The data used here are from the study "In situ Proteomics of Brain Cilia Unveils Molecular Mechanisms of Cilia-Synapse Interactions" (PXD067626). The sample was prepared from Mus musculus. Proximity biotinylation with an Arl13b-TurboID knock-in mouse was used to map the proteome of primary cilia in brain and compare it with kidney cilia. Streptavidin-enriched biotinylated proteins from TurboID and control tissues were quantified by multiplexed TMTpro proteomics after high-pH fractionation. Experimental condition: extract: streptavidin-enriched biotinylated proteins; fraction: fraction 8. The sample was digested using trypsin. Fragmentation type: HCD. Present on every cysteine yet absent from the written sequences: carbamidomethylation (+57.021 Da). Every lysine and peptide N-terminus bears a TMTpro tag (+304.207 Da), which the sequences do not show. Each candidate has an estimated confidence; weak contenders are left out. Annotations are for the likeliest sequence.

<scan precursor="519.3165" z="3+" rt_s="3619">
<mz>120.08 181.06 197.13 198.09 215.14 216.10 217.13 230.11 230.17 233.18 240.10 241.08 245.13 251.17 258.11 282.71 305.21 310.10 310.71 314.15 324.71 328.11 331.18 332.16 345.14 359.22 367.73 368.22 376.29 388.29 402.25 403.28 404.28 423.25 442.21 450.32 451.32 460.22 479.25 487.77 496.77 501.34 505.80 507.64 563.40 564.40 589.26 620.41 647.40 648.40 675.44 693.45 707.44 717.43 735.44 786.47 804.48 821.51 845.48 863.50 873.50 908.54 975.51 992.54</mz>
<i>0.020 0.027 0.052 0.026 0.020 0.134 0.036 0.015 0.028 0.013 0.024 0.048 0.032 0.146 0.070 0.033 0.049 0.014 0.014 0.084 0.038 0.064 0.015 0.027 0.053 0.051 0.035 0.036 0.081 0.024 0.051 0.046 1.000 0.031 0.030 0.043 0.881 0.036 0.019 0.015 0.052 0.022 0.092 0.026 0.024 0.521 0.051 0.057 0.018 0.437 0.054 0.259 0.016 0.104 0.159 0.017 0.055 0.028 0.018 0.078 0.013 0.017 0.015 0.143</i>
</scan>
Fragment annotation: 451.32 is y1; 564.40 is y2; 282.71 is y2^2+; 693.45 is y3; 821.51 is y4; 908.54 is y5; 404.28 is b1; 501.34 is b2; 648.40 is b3; 735.44 is b4; 863.50 is b5; 992.54 is b6; 675.44 is y3-H2O; 804.48 is y4-NH3; 402.25 is y4-H2O^2+; 717.43 is b4-H2O; 845.48 is b5-H2O; 975.51 is b6-NH3; 376.29 is a1; 620.41 is a3; 707.44 is a4; 198.09 is SQ-H2O internal; 216.10 is SQ internal; 217.13 is PF-CO internal; 230.11 is QE-CO internal; 240.10 is QE-H2O internal; 245.13 is PF internal; 258.11 is QE internal; 314.15 is PFS-H2O internal; 332.16 is PFS internal; 345.14 is SQE internal; 460.22 is PFSQ internal; 589.26 is PFSQE internal; 120.08 is immonium F; 305.21 is intact tag
Call: VPFSQEIK
Confidence: 0.99
Calculated mass: 1554.9267 Da
Bonds covered: 7 of 7
Source protein: Phosphatidylinositol 4-kinase type 2-alpha (Pi4k2a, Q2TBE6)
Organism: Mus musculus
Precursor neutral mass: 1554.928 Da